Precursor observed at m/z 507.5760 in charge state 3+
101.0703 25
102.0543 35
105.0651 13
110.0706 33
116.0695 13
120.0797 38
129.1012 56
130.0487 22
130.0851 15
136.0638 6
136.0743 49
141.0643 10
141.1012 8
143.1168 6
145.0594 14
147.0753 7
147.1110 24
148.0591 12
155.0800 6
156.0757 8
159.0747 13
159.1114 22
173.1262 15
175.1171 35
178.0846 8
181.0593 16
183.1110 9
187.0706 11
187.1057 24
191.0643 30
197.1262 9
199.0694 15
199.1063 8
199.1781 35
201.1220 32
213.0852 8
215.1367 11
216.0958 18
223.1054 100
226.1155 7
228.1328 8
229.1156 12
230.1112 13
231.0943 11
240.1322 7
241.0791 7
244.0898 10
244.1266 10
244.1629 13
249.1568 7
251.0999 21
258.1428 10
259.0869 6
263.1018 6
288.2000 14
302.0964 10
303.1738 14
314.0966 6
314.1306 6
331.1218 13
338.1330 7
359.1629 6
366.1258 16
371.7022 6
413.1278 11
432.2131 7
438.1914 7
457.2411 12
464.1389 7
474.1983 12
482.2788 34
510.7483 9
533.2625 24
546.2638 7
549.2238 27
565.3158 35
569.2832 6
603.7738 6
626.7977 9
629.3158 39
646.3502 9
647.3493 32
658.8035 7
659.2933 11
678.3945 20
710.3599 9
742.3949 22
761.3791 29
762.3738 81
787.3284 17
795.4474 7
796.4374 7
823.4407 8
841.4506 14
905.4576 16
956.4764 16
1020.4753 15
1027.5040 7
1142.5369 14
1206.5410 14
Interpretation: VSQDADYIM[Oxidation]GHLR (confidence 99%)
PTMs: oxidation on M9
Theoretical neutral mass: 1519.7089 Da
Backbone bonds with an ion: 10 of 12
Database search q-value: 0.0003
Observed mass: 1519.706 Da
Order not fixed by the main ion series: V1-S2, G10-H11
Peak assignments: 175.1171 [y1]; 288.2000 [y2]; 482.2788 [y4]; 629.3158 [y5]; 742.3949 [y6]; 371.7022 [y6 2+]; 905.4576 [y7]; 1020.4753 [y8]; 510.7483 [y8 2+]; 546.2638 [y9 2+]; 1206.5410 [y10]; 603.7738 [y10 2+]; 187.1057 [b2]; 565.3158 [y5-CH4SO]; 678.3945 [y6-CH4SO]; 658.8035 [y11-H2O 2+]; 659.2933 [y11-NH3 2+]; 159.1114 [a2]; 302.0964 [internal DAD]; 331.1218 [internal SQD]; 101.0703 [imm(Q)]; 110.0706 [imm(H)]; 136.0743 [imm(Y)]

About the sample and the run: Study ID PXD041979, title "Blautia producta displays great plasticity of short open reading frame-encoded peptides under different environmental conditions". Sample species: Blautia producta ATCC 27340 = DSM 2950. Experimental condition: strain: DSM 2950; genome: CP039126; material: cells; time: exponential phase; medium: YCFA; extract: low-molecular-weight fraction, basic depletion (ACN/TEAB). Protease for the digest: trypsin. The data were collected using HCD fragmentation.